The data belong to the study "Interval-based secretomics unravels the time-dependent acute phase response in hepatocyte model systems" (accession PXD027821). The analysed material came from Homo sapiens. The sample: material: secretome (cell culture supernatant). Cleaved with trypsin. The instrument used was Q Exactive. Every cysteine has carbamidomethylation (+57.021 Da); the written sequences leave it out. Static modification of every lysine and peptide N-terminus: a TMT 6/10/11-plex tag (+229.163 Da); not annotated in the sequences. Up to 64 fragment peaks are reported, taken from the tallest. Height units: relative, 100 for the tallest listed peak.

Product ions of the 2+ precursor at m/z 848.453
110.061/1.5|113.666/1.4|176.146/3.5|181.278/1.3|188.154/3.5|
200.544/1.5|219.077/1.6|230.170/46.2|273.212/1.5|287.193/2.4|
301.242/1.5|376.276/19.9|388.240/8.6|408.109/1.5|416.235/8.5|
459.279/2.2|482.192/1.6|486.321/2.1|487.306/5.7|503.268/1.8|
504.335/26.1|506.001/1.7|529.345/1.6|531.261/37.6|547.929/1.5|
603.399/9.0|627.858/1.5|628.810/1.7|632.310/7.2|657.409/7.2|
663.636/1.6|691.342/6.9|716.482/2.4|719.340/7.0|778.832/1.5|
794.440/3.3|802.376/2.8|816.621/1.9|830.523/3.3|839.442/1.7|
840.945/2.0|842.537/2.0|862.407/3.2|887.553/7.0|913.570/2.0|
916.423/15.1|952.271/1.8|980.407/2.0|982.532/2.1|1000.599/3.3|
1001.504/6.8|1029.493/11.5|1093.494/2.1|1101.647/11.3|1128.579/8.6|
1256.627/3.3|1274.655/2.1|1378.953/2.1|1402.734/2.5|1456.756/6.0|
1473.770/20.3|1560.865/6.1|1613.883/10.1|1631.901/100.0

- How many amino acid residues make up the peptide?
  11 residues in total.

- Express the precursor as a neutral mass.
  1694.891 Da; that is (m/z − 1.00728) times 2.

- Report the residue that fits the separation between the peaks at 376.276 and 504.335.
  Subtraction gives 128.059, which matches the residue mass of glutamine (Q) (128.059).

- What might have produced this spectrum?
  1. GEDTSM(ox)NLVQK (high)

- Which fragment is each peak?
  m/z 230.170: cleaved tag
m/z 287.193: b1
m/z 376.276: y1
m/z 388.240: a2
m/z 416.235: b2
m/z 486.321: y2-18
m/z 487.306: y2-17
m/z 503.268: a3
m/z 504.335: y2
m/z 531.261: b3
m/z 603.399: y3
m/z 632.310: b4
m/z 691.342: a5
m/z 716.482: y4
m/z 719.340: b5
m/z 802.376: b6-64
m/z 830.523: y5
m/z 839.442: parent-18^2+
m/z 913.570: y6-64
m/z 916.423: b7-64
m/z 980.407: b7
m/z 1000.599: y7-64
m/z 1093.494: b8
m/z 1101.647: y8-64
m/z 1128.579: b9-64
m/z 1256.627: b10-64

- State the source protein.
  Stromelysin-1 (MMP3, P08254), residues 26 to 36.

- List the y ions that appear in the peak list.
  y1, y2, y3, y4 and y5.